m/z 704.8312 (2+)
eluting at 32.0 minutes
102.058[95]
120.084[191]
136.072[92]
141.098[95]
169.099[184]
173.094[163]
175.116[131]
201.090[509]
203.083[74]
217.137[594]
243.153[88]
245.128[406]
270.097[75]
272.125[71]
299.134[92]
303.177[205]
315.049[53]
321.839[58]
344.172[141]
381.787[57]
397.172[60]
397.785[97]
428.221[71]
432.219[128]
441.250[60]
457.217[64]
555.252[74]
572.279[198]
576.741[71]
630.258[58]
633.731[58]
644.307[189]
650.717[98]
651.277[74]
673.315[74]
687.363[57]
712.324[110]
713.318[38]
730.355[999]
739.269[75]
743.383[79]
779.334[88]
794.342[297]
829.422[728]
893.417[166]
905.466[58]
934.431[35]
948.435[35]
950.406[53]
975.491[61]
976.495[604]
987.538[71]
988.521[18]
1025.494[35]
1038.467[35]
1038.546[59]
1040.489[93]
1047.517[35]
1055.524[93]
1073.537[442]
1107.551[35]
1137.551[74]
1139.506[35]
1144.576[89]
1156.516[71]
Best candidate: AEAPFVGTGM[+15.9949]EQR
Confidence: high, 99%
Formula: C59H93N17O21S | Error: +1.8 ppm | Backbone bonds with an ion: 8 of 12 | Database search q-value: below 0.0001 | Organism: Corynebacterium glutamicum | Residues whose order the peaks leave open: A1-E2, G7-M10
Fragment annotation:
- a2+, 173.094
- y1+, 175.116
- b2+, 201.090
- b3+, 272.125
- y2+, 303.177
- y3+, 432.219
- y5-CH4SO+, 572.279
- y7-CH4SO+, 730.355
- y7+, 794.342
- y8-CH4SO+, 829.422
- y8+, 893.417
- y9+, 1040.489
- y10-CH4SO+, 1073.537
- y10+, 1137.551
- y11-CH4SO+, 1144.576

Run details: Sampled organism(s): Corynebacterium glutamicum ATCC 13032. The protease used was trypsin. Instrument of acquisition: TripleTOF 6600.